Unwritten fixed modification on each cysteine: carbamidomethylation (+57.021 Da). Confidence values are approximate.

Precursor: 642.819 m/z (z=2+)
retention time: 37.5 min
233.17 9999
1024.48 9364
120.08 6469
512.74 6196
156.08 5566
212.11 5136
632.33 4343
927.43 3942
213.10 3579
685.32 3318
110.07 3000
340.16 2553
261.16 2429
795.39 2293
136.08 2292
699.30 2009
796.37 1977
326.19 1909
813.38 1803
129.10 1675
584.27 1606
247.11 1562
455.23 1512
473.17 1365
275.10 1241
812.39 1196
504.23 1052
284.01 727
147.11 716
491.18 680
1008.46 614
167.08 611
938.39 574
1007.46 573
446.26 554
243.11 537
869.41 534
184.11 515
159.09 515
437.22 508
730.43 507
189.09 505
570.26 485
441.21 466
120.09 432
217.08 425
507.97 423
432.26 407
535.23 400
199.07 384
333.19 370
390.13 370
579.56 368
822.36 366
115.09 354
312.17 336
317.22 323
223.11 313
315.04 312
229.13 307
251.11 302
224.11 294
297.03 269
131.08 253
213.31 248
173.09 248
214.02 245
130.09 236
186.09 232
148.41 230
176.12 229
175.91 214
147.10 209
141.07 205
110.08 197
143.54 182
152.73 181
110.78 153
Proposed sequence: IFPNQTEELGH
Estimated probability: 99%
Formula: C57H85N15O19 | Calculated mass: 1283.6146 Da | Explained intensity: 68% | Protein: Male-enhanced antigen 1 (MEA1, Q16626) | Taxon: Homo sapiens | Neutral mass: 1283.623 Da
What each peak is:
156.08	y1
213.10	y2
326.19	y3
455.23	y4
584.27	y5
685.32	y6
813.38	y7
927.43	y8
1024.48	y9
512.74	y9++
261.16	b2
437.22	y4-H2O
1007.46	y9-NH3
504.23	y9-NH3++
233.17	a2
184.11	internal PN-CO
212.11	internal PN
243.11	internal NQ
340.16	internal PNQ
441.21	internal PNQT
570.26	internal PNQTE
699.30	internal PNQTEE
110.07	Imm-H
120.08	Imm-F

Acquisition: Sample from Homo sapiens. Fragmentation method: HCD.